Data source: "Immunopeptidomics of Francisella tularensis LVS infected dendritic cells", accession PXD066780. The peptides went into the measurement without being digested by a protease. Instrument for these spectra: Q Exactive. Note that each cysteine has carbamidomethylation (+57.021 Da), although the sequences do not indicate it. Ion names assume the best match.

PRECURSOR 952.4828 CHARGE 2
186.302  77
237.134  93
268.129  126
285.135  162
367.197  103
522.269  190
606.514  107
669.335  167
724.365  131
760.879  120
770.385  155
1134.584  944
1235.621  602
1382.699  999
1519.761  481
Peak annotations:
724.365 y6
1134.584 y10
1235.621 y11 +T
1382.699 y12 +F
1519.761 y13 +H
522.269 b5
669.335 b6 +F
770.385 b7 +T
268.129 b3-H2O
367.197 b4-H2O
237.134 int(VH)
285.135 int(HF)
Match: SPTVHFTPAEISRSVFE, probability 0.90
Modified residues: none; Formula: C86H130N22O27; Intensity explained: 93%; Bonds covered: 5 of 16; Organism: Mus musculus; Stretches of unproven order: S1-V4, P8-I11, S12-E17